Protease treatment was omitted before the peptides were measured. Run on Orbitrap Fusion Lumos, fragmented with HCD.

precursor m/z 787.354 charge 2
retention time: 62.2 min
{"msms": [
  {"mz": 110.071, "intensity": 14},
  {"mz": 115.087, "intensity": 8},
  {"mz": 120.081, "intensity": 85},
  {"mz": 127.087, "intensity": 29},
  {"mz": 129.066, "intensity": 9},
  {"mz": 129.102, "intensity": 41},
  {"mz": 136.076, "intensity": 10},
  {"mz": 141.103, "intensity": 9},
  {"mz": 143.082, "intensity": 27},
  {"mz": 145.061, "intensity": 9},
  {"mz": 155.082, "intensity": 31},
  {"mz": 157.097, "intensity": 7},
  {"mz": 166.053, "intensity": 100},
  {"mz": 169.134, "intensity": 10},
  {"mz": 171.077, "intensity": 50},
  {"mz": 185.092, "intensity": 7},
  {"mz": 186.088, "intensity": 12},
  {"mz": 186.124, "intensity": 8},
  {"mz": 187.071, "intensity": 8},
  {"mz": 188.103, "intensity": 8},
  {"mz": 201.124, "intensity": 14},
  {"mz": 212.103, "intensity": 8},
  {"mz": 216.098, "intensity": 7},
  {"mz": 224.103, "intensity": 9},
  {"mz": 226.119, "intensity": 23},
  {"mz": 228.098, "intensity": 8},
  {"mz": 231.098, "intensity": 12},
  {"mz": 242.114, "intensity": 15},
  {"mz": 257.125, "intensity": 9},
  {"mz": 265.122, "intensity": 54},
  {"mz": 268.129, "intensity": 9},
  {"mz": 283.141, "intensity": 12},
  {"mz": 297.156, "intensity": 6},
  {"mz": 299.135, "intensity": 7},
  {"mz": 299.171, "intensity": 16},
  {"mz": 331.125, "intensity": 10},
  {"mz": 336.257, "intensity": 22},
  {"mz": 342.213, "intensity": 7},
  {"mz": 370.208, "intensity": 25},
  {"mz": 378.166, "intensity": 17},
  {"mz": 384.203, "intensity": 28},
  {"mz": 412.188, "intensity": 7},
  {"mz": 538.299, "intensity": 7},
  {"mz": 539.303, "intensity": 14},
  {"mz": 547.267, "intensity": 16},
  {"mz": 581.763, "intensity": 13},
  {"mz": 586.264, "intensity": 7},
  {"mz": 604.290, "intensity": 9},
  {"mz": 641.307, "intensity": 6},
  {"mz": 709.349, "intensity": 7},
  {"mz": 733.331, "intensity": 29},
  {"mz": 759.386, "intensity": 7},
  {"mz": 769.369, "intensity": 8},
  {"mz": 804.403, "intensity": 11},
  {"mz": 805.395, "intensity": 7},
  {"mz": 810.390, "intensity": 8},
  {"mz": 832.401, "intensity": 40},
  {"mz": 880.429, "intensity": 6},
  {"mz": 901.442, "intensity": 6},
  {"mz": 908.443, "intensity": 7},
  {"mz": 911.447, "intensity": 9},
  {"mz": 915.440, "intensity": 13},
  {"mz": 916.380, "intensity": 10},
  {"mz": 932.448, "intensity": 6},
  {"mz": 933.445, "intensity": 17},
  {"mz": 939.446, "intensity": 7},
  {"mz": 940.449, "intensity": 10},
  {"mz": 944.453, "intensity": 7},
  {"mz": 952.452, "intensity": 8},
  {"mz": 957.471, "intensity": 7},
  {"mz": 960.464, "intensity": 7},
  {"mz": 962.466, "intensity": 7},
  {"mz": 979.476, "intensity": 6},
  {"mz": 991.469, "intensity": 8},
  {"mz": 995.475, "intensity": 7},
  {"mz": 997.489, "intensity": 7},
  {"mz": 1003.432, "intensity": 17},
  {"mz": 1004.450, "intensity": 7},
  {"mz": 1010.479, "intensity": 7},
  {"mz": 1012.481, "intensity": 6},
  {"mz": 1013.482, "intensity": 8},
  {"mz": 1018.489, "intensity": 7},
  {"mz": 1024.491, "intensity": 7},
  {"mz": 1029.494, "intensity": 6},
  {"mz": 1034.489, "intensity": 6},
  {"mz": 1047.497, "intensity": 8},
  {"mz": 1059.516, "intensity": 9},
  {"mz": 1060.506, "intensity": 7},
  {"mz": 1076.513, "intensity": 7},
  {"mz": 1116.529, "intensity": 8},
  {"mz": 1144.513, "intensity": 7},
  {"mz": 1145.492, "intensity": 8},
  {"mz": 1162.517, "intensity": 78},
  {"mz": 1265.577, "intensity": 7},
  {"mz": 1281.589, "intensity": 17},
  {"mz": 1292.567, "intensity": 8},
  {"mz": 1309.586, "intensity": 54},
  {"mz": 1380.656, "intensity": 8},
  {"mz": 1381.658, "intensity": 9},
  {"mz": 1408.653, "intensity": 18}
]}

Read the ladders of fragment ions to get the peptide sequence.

The precursor m/z of 787.354 at charge 2+ translates to a neutral mass of 1572.693 Da.

y ions, from the C-terminus, starting at water plus a proton (19.018):
y1 166.053: +147.035 = M(+15.99)
y2 265.122: +99.069 = V
y3 412.188: +147.066 = F
Subtract the last y ion from the whole peptide (MH+): 1161.51 = a gap (residues unknown)

b series, read from the N-terminus, beginning at a proton (1.007):
b 384.203: +383.196 = a gap (residues unknown)
b 547.267: +163.064 = Y
b 604.290: +57.023 = G
b 733.331: +129.041 = E
b 832.401: +99.070 = V
b 933.445: +101.044 = T
b 1047.497: +114.052 = N
b 1162.517: +115.020 = D
b 1309.586: +147.069 = F
b 1408.653: +99.067 = V
Difference between MH+ less water and the last b ion: 147.04 = M(+15.99)

These singly charged ions give only part of the sequence: [gap 383.196]YGEVTNDFVM[Oxidation].

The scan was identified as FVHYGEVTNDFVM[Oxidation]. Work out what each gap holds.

383.196 = FVH (calculated 383.196)
Whole peptide: calculated 1572.692 Da, measured 1572.693.

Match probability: 99%
Identified fragments: 166.053: y1; 265.122: y2; 412.188: y3; 384.203: b3; 547.267: b4; 604.290: b5; 733.331: b6; 832.401: b7; 933.445: b8; 1047.497: b9; 1162.517: b10; 581.763: b10^2+; 1309.586: b11; 1408.653: b12; 201.124: y2-CH4SO; 915.440: b8-H2O; 1144.513: b10-H2O; 1145.492: b10-NH3; 1292.567: b11-NH3; 804.403: a7; 1281.589: a11; 1380.656: a12; 187.071: internal-GE; 188.103: internal-TN-CO; 216.098: internal-TN; 331.125: internal-TND; 110.071: imm. H; 120.081: imm. F; 136.076: imm. Y; 1381.658: a12 isotope